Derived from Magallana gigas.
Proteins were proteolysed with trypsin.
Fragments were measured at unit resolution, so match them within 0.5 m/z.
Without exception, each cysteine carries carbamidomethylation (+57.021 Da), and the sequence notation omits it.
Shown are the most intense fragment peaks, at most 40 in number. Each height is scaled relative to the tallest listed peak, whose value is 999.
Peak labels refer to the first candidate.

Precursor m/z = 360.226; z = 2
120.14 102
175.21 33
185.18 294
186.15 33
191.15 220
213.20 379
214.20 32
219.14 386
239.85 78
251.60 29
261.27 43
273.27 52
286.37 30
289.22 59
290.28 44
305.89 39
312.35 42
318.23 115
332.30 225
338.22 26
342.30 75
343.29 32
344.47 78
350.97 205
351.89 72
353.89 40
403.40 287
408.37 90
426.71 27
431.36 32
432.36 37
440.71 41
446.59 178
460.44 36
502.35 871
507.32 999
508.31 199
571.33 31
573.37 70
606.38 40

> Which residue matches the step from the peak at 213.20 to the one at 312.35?
A residue mass of 99.07, that of valine (V), matches the observed gap of 99.15.

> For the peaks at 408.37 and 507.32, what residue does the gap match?
The difference is 98.95, which corresponds to valine (V), residue mass 99.07.

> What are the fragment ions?
Imm-F 120.14, a_2 185.18, b_2 213.20, y_3 261.27, b_3 312.35, y_4 408.37, a_4 431.36, y_5 507.32, y_5 13C 508.31, b_6 573.37, y_6 606.38

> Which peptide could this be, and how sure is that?
LVVFGGK
Reliability: 95%

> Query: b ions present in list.
b2, b3 and b6.

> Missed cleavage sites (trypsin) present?
No, none.

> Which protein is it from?
Cytochrome b561 domain-containing protein (A0A8W8NRF7), residues 52 to 58; it is shared, with other genes numbering 2.

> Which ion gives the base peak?
What appears at m/z 507.32 is y_5, namely the last 5 residues (VFGGK), charge 1+.